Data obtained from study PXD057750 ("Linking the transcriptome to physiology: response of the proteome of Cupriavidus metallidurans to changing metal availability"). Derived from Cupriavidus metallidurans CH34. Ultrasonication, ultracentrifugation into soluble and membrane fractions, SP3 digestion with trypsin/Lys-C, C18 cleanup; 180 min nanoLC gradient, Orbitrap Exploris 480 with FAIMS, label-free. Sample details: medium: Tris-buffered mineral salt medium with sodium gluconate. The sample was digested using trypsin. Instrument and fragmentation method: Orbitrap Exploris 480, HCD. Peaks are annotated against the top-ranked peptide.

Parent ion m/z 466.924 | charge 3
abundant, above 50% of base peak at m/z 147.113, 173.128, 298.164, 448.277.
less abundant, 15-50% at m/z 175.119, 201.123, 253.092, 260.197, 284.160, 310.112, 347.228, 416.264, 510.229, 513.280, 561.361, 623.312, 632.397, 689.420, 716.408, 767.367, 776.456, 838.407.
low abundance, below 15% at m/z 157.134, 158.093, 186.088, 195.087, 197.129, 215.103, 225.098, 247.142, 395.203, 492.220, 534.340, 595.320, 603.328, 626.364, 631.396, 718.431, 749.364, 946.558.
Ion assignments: 147.113 = y1, 260.197 = y2, 347.228 = y3, 448.277 = y4, 561.361 = y5, 632.397 = y6, 689.420 = y7, 776.456 = y8, 946.558 = y10, 201.123 = b2, 510.229 = b5, 623.312 = b6, 767.367 = b8, 838.407 = b9, 492.220 = b5-H2O, 749.364 = b8-H2O, 173.128 = a2, 595.320 = a6, 195.087 = int(HG), 225.098 = int(DH-CO), 253.092 = int(DH), 310.112 = int(DHG), 395.203 = int(HGIS)
Assignment: SLDHGISGALTSLK
P(correct): 0.99
PTMs: none
Theoretical neutral mass: 1397.7514 Da
Matched intensity: 69%
Protein's organism: Cupriavidus metallidurans